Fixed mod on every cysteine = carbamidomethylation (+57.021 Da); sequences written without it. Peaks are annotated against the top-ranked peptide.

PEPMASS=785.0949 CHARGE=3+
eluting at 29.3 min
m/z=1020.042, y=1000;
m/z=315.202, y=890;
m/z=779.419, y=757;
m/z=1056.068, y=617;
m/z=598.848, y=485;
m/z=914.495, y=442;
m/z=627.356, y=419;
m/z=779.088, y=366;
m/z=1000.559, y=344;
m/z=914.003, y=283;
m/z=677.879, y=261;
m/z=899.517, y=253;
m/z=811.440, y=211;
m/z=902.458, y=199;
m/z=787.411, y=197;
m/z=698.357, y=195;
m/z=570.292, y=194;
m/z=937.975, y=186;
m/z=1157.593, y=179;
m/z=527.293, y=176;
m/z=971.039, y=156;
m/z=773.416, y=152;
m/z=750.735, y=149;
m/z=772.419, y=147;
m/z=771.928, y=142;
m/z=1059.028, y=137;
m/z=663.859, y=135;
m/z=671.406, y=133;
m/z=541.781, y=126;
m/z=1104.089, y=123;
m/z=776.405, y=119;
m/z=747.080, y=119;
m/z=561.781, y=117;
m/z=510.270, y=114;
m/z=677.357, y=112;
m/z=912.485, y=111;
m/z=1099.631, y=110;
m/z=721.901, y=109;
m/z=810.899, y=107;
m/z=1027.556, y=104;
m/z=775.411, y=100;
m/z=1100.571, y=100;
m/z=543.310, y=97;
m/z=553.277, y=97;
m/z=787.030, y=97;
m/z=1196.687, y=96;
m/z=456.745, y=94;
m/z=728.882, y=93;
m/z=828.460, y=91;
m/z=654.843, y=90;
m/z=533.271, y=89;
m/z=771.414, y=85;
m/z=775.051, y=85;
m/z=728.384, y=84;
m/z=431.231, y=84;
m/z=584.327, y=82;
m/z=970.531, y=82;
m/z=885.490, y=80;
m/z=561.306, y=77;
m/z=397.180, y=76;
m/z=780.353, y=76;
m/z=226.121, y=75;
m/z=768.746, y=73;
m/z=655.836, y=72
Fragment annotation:
b2-NH3 226.121
y3 315.202
b4-NH3 397.180
b9++ 456.745
b5-NH3 510.270
b5 527.293
b11-H2O++ 541.781
y5 543.310
b12-H2O++ 570.292
y11++ 598.848
y12++ 627.356
y6 671.406
b14++ 677.357
y13++ 677.879
b7 698.357
y22+++ 747.080
y15++ 771.928
b16-H2O++ 775.411
prec-H2O+++ 779.088
prec-NH3+++ 779.419
b8 811.440
y16++ 828.460
y17++ 885.490
y8 899.517
b9 912.485
y18++ 914.003
y19++ 970.531
y19++ iso1 971.039
y9 1000.559
b20++ 1020.042
y20++ 1027.556
y21++ 1056.068
y10 1099.631
b11 1100.571
b22++ 1104.089
b12 1157.593
y11 1196.687
Candidate sequences:
- NKGNLGNITSTGPVTIDKLDPAK 99%
Molecular formula: C101H173N29O35; Error: -0.9 ppm; Share of listed intensity explained: 72%; Backbone bonds with an ion: 19 of 22; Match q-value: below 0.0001; Observed mass: 2352.263 Da; Order not fixed by the main ion series: I16-D17, L19-D20, P21-A22

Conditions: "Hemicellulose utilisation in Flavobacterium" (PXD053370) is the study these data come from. Derived from Flavobacterium sp. F52. Whole-cell proteomics of Flavobacterium strains grown on xyloglucan versus glucose as sole carbon source to identify the machinery for xyloglucan utilisation. Triplicate cultures were compared by label-free quantification, revealing an induced polysaccharide utilisation locus (XyGUL). Sample details: strain: DSM2064 (UW101); material: whole cells; medium: minimal A medium with xyloglucan. enzyme=trypsin. Measurements were performed with Orbitrap Fusion as the instrument.